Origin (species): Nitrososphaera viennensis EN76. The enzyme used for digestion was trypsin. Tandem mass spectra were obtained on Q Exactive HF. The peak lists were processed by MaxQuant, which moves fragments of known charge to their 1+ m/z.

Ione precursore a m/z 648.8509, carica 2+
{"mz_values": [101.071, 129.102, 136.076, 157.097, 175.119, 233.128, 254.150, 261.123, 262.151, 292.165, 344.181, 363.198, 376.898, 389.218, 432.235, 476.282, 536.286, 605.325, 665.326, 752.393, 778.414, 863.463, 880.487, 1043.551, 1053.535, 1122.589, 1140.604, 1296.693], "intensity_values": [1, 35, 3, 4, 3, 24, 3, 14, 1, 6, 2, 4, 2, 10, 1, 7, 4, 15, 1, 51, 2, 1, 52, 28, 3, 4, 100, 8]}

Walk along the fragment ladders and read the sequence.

Given a precursor m/z of 648.8509 and a charge of 2+, the neutral mass equals 1295.687 Da.

From the C-terminus, the y series, with water plus one proton (19.018) as its origin:
y1 175.119: +156.101 = R
y2 262.151: +87.032 = S
y3 363.198: +101.047 = T
y4 476.282: +113.084 = L/I
y5 605.325: +129.043 = E
y6 752.393: +147.068 = F
y7 880.487: +128.094 = K
y8 1043.551: +163.064 = Y
y9 1140.604: +97.053 = P
End of the y ladder to MH+: 156.09 = perhaps R, or G + V (order unknown)

b series | from N-terminus | start H+ (1.007):
b ion 157.097: +156.090 = perhaps R, or G + V (order unknown)
b ion 254.150: +97.053 = P
b ion 1122.589: +868.439 = residues not identified by this step
The last b ion falls 156.09 short of MH+ minus water, which corresponds to R

The steps fix <gap 156.090>PYKFELTSR, where a mass stands for residues that they leave open. L is written for L/I.

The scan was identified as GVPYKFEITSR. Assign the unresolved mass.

156.090 = GV (calculated 156.090)
The whole peptide comes to 1295.687 Da, against 1295.687 measured.

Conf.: firm, 99%
Fragment annotation:
m/z 175.119: y1
m/z 262.151: y2
m/z 363.198: y3
m/z 476.282: y4
m/z 605.325: y5
m/z 752.393: y6
m/z 880.487: y7
m/z 1043.551: y8
m/z 1140.604: y9
m/z 157.097: b2
m/z 254.150: b3
m/z 1122.589: b10
m/z 863.463: y7-NH3
m/z 432.235: y7-NH3^2+
m/z 129.102: a2
m/z 1296.693: precursor
m/z 233.128: PY-CO internal
m/z 261.123: PY internal
m/z 292.165: YK internal
m/z 344.181: EIT internal
m/z 389.218: PYK internal
m/z 536.286: PYKF internal
m/z 665.326: PYKFE internal
m/z 778.414: PYKFEI internal
m/z 136.076: Imm-Y